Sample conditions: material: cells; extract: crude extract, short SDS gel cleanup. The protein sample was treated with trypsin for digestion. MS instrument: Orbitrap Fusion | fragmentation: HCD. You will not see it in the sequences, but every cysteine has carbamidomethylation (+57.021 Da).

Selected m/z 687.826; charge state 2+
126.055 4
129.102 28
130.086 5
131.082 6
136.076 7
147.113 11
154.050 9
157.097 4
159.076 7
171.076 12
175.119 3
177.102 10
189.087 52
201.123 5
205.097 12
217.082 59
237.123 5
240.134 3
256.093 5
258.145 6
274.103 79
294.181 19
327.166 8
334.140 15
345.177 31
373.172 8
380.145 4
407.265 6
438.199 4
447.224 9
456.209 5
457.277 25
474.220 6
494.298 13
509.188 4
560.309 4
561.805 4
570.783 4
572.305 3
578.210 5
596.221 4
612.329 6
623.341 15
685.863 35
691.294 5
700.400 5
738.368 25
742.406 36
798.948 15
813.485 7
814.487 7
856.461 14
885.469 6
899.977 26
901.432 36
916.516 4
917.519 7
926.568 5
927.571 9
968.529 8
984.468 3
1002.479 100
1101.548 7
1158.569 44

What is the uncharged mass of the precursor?
(m/z − 1.00728) × 2 = 1373.637 Da.

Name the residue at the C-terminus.
K, that is, lysine.

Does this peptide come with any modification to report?
No.

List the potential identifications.
  SEGVTYDESIFK	0.99

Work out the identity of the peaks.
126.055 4 unassigned
129.102 28 y1-H2O
130.086 5 y1-NH3
131.082 6 unassigned
136.076 7 Y immonium
147.113 11 y1
154.050 9 unassigned
157.097 4 GV internal
159.076 7 unassigned
171.076 12 unassigned
175.119 3 unassigned
177.102 10 unassigned
189.087 52 a2
201.123 5 VT internal
205.097 12 unassigned
217.082 59 b2
237.123 5 unassigned
240.134 3 GVT-H2O internal
256.093 5 b3-H2O
258.145 6 GVT internal
274.103 79 b3
294.181 19 y2
327.166 8 unassigned
334.140 15 unassigned
345.177 31 a4
373.172 8 b4
380.145 4 TYD internal
407.265 6 y3
438.199 4 unassigned
447.224 9 unassigned
456.209 5 b5-H2O
457.277 25 unassigned
474.220 6 b5
494.298 13 y4
509.188 4 TYDE internal
560.309 4 unassigned
561.805 4 unassigned
570.783 4 y10-H2O++
572.305 3 unassigned
578.210 5 unassigned
596.221 4 unassigned
612.329 6 unassigned
623.341 15 y5
685.863 35 unassigned
691.294 5 unassigned
700.400 5 unassigned
738.368 25 y6
742.406 36 unassigned
798.948 15 unassigned
813.485 7 unassigned
814.487 7 unassigned
856.461 14 unassigned
885.469 6 unassigned
899.977 26 unassigned
901.432 36 y7
916.516 4 unassigned
917.519 7 unassigned
926.568 5 unassigned
927.571 9 unassigned
968.529 8 unassigned
984.468 3 y8-H2O
1002.479 100 y8
1101.548 7 y9
1158.569 44 y10

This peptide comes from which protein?
Ribonucleotide reductase of class III (Anaerobic), large subunit (nrdD, A0AA86AIQ1, Sulfurospirillum multivorans), residues 30 to 41.

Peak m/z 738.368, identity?
mz=738.368; ion=y6; description=the last 6 residues (DESIFK), charge 1+

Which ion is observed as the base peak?
That's y8 at m/z 1002.479, in other words the last 8 residues (TYDESIFK), charge 1+.

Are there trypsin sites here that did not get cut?
Zero missed sites.